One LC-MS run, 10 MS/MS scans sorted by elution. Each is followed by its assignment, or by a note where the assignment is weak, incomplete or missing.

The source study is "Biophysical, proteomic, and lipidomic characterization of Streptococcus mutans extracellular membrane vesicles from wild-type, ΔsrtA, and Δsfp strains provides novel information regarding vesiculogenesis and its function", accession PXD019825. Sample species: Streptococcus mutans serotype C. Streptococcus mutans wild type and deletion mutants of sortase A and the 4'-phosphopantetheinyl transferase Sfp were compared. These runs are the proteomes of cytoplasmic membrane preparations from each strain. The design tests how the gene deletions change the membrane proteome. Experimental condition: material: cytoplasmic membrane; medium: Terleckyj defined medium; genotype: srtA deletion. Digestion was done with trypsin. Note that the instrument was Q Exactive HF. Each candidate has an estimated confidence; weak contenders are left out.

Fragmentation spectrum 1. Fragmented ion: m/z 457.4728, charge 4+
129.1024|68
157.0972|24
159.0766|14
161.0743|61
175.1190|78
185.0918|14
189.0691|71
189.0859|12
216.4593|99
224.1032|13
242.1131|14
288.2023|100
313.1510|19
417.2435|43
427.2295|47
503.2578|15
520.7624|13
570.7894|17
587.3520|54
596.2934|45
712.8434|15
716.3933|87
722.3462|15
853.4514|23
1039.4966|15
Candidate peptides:
  GMVPSGASTGEHEAVELR	99%
Molecular formula: C75H123N23O28S
Cleavages seen: 8 of 17
Ion assignments: 175.1190: y1, 288.2023: y2, 417.2435: y3, 587.3520: y5, 716.3933: y6, 853.4514: y7, 427.2295: y7²⁺, 570.7894: y10²⁺, 189.0691: b2, 712.8434: y14-H2O²⁺, 161.0743: a2, 157.0972: PS-CO internal, 159.0766: AS internal, 185.0918: PS internal, 189.0859: ST internal, 224.1032: PSG-H2O internal, 242.1131: PSG internal, 313.1510: PSGA internal

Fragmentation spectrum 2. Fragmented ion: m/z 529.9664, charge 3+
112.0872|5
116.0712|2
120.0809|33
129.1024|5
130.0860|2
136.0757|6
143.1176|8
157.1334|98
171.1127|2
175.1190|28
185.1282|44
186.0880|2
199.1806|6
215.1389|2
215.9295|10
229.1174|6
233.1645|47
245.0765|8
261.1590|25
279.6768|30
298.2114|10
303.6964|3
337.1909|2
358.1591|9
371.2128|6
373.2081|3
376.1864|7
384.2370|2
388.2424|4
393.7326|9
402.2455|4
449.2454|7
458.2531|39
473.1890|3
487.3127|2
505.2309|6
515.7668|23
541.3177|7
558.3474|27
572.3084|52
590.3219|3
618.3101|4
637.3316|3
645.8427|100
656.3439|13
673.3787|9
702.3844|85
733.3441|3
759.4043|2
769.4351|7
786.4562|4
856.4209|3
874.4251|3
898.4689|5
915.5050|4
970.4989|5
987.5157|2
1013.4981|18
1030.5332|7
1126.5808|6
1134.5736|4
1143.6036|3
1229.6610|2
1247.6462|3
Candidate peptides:
  AIIFIDEIDAVGRR	99%
Molecular formula: C71H118N20O21
Cleavages seen: 11 of 13
Ion assignments: 175.1190: y1, 388.2424: y3, 487.3127: y4, 558.3474: y5, 279.6768: y5²⁺, 337.1909: y6²⁺, 786.4562: y7, 393.7326: y7²⁺, 458.2531: y8²⁺, 515.7668: y9²⁺, 1143.6036: y10, 572.3084: y10²⁺, 645.8427: y11²⁺, 702.3844: y12²⁺, 185.1282: b2, 298.2114: b3, 1030.5332: b9, 371.2128: y3-NH3, 541.3177: y5-NH3, 656.3439: y6-NH3, 769.4351: y7-NH3, 898.4689: y8-NH3, 449.2454: y8-H2O²⁺, 1013.4981: y9-NH3, 1126.5808: y10-NH3, 637.3316: y11-NH3²⁺, 157.1334: a2, 143.1176: AV-CO internal, 171.1127: AV internal, 229.1174: ID internal, 233.1645: IF-CO internal, 245.0765: DE internal, 261.1590: IF internal, 358.1591: IDE internal, 376.1864: FID internal, 384.2370: AVGR internal, 473.1890: DEID internal, 505.2309: FIDE internal, 112.0872: Imm-R-NH3, 120.0809: Imm-F

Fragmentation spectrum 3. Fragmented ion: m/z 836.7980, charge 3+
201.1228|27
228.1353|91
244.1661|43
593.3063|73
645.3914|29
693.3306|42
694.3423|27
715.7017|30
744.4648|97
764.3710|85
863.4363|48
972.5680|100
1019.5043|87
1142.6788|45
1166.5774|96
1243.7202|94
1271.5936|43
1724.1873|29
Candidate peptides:
  VQVEHPVTEFVTGIDIVKEQIK	90%
Molecular formula: C114H186N28O35
Cleavages seen: 9 of 21
Ion assignments: 645.3914: y5, 744.4648: y6, 972.5680: y8, 1142.6788: y10, 1243.7202: y11, 228.1353: b2, 593.3063: b5, 1019.5043: b9, 1166.5774: b10, 201.1228: VT internal

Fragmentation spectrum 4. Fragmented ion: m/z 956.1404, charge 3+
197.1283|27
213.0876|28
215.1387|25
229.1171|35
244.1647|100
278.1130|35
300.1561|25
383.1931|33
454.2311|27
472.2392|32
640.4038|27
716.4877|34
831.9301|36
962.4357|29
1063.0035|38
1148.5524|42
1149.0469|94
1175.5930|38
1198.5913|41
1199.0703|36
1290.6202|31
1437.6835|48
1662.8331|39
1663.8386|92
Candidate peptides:
  GLETAVGDEGGFAPKFDGTEDAVETIIK	90%
Molecular formula: C126H196N30O46
Cleavages seen: 7 of 27
Ion assignments: 1175.5930: y11, 1290.6202: y12, 1437.6835: y13, 1662.8331: y15, 831.9301: y15²⁺, 1148.5524: y22²⁺, 300.1561: b3, 472.2392: b5, 383.1931: b4-H2O, 454.2311: b5-H2O, 1149.0469: y22²⁺ isotope

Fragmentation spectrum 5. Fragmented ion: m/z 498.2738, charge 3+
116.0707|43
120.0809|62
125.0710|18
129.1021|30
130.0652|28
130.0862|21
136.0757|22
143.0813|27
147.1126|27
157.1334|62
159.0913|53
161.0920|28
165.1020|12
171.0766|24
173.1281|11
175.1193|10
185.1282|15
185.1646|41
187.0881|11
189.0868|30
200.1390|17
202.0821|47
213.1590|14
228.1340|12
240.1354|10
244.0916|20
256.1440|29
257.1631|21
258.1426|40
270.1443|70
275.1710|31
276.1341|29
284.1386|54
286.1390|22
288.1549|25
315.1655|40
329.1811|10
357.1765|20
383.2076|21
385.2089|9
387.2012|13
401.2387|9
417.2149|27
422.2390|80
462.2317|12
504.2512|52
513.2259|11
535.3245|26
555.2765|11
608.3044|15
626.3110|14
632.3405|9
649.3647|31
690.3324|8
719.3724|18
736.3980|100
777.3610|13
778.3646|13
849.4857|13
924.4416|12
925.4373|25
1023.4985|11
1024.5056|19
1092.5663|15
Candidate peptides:
  STVIGDALSNIFQK	99%
Molecular formula: C66H109N17O22
Cleavages seen: 10 of 13
Ion assignments: 147.1126: y1, 275.1710: y2, 422.2390: y3, 535.3245: y4, 649.3647: y5, 736.3980: y6, 849.4857: y7, 1092.5663: y10, 189.0868: b2, 288.1549: b3, 401.2387: b4, 129.1021: y1-H2O, 130.0862: y1-NH3, 258.1426: y2-NH3, 632.3405: y5-NH3, 719.3724: y6-NH3, 171.0766: b2-H2O, 270.1443: b3-H2O, 555.2765: b6-H2O, 626.3110: b7-H2O, 161.0920: a2, 185.1646: VI-CO internal, 200.1390: NI-CO internal, 202.0821: SN internal, 213.1590: VI internal, 228.1340: NI internal, 244.0916: GDA internal, 276.1341: FQ internal, 286.1390: IGD internal, 315.1655: LSN internal, 357.1765: IGDA internal, 385.2089: VIGD internal, 462.2317: SNIF internal, 120.0809: Imm-F
Apparently also in the isolation window: AIPWVFSWSQNR (3+), giving 175.1193: y1, 185.1282: b2, 504.2512: y4, 690.3324: y5, 777.3610: y6, 1023.4985: y8

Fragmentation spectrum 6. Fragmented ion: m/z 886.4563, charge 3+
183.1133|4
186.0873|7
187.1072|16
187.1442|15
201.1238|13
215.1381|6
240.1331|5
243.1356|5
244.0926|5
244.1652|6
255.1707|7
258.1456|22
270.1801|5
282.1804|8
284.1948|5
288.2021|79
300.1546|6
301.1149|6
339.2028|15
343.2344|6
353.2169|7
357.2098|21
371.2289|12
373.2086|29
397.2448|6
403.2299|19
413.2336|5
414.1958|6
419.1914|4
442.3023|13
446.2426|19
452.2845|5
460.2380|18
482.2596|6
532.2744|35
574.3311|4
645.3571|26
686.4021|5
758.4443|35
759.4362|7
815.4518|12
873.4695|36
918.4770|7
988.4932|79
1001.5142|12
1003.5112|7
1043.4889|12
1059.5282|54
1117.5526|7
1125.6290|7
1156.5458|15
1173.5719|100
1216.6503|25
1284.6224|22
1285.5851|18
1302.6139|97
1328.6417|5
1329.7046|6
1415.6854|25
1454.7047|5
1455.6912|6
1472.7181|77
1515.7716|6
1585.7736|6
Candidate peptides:
  (pyro)-QSLINNGGGHLNHALFWELLSPEK	60%
  other	40%
Ion assignments: 373.2086: y3, 187.1072: y3²⁺, 460.2380: y4, 686.4021: y6, 815.4518: y7, 1001.5142: y8, 258.1456: y2-H2O

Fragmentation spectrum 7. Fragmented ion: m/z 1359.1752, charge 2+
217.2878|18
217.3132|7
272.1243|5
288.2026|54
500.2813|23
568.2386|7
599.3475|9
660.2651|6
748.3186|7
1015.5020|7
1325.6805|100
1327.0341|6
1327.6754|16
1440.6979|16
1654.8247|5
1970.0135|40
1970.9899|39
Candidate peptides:
  AGAEAANYPFATIDPNVGMVEVPDIR	90%
Molecular formula: C120H185N31O39S
Cleavages seen: 8 of 25
Ion assignments: 288.2026: y2, 500.2813: y4, 599.3475: y5, 1015.5020: y9, 1325.6805: y12, 1440.6979: y13, 1654.8247: y15, 1970.0135: y18, 748.3186: b8, 568.2386: b7-NH3, 272.1243: AEA internal

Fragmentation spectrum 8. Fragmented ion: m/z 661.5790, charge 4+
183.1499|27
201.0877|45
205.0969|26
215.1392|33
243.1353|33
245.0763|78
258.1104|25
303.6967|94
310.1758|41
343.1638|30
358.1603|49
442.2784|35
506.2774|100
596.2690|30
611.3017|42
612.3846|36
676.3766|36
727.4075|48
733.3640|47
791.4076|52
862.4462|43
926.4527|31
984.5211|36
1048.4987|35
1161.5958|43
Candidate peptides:
  IENQQGIDNIDEIIDAADGIM(ox)IAR	90%
Molecular formula: C110H183N31O42S
Cleavages seen: 7 of 23
Ion assignments: 506.2774: y4, 676.3766: y6, 791.4076: y7, 862.4462: y8, 1048.4987: y10, 1161.5958: y11, 243.1353: b2, 442.2784: y4-CH4SO, 612.3846: y6-CH4SO, 727.4075: y7-CH4SO, 596.2690: b5-NH3, 215.1392: a2, 258.1104: DAA internal, 343.1638: IDN internal, 358.1603: IDE internal

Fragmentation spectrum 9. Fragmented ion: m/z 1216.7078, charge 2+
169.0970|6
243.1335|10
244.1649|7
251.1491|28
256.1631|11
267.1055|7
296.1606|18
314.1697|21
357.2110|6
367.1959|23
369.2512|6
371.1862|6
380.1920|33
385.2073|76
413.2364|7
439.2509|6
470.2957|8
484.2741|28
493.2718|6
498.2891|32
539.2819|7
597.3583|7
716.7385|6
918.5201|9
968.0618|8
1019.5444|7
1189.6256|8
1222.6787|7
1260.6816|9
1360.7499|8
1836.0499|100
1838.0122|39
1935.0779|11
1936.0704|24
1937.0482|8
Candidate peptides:
  EIAAIVPALEQETILNLLEKPK	90%
Molecular formula: C111H190N26O34
Cleavages seen: 6 of 21
Ion assignments: 244.1649: y2, 1836.0499: y16, 918.5201: y16²⁺, 968.0618: y17²⁺, 243.1335: b2, 314.1697: b3, 385.2073: b4, 498.2891: b5, 597.3583: b6, 484.2741: y4-NH3, 296.1606: b3-H2O, 367.1959: b4-H2O, 357.2110: a4, 470.2957: a5, 169.0970: PA internal, 256.1631: IAA internal, 369.2512: IAAI internal, 539.2819: PALEQ internal

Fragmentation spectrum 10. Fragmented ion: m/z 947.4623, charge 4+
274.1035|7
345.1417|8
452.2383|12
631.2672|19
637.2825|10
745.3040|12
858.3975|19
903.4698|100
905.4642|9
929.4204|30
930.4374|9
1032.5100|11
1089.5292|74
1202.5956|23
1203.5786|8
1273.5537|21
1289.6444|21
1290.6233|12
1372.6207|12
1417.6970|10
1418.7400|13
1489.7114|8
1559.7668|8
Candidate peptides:
  HC(cam)YGINLATGDAVEVGEAVGTIAAQSIGEPGTQLTMR	90%
Molecular formula: C160H260N46O56S2
Cleavages seen: 13 of 36
Ion assignments: 903.4698: y8, 452.2383: y8²⁺, 1032.5100: y9, 1089.5292: y10, 1202.5956: y11, 1289.6444: y12, 1417.6970: y13, 1559.7668: y15, 631.2672: b5, 745.3040: b6, 858.3975: b7, 929.4204: b8, 1273.5537: b12, 637.2825: b12²⁺, 1372.6207: b13, 274.1035: TGD internal